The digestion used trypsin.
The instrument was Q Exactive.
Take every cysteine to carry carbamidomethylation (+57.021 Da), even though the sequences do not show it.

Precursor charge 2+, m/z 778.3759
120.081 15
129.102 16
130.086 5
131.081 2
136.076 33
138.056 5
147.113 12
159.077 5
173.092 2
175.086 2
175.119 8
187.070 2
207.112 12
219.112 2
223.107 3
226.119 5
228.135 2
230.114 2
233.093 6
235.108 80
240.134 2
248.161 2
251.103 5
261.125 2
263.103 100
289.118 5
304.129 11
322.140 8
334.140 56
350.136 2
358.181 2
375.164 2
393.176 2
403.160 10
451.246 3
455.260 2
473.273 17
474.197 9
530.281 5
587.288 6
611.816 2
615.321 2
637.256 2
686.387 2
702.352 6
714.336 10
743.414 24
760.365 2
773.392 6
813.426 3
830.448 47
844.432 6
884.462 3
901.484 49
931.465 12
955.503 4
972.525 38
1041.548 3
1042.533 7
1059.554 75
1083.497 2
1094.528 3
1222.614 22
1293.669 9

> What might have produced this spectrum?
DFAYSAASGGRPGATK
How sure: 99%

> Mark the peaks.
- 147.11: y1
- 248.16: y2
- 473.27: y5
- 686.39: y7
- 743.41: y8
- 830.45: y9
- 901.48: y10
- 451.25: y10^2
- 972.53: y11
- 1059.55: y12
- 530.28: y12^2
- 1222.61: y13
- 611.82: y13^2
- 1293.67: y14
- 263.10: b2
- 334.14: b3
- 1083.50: b11
- 129.10: y1-H2O
- 130.09: y1-NH3
- 455.26: y5-H2O
- 813.43: y9-NH3
- 884.46: y10-NH3
- 955.50: y11-NH3
- 1041.55: y12-H2O
- 1042.53: y12-NH3
- 637.26: b6-H2O
- 235.11: a2
- 131.08: int. SA-CO
- 159.08: int. SA
- 173.09: int. AT
- 219.11: int. FA
- 223.11: int. YS-CO
- 226.12: int. PGA
- 230.11: int. SAA
- 233.09: int. YS-H2O
- 251.10: int. YS
- 304.13: int. AYS-H2O
- 322.14: int. AYS
- 358.18: int. SGGR
- 393.18: int. AYSA
- 120.08: immonium F
- 136.08: immonium Y

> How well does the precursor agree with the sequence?
The expected m/z is 778.3786, making the error -3.5 ppm.

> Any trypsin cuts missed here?
No.

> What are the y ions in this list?
y1, y2, y5, y7, y8, y9, y10, y11, y12, y13 and y14.

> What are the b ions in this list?
b2, b3 and b11.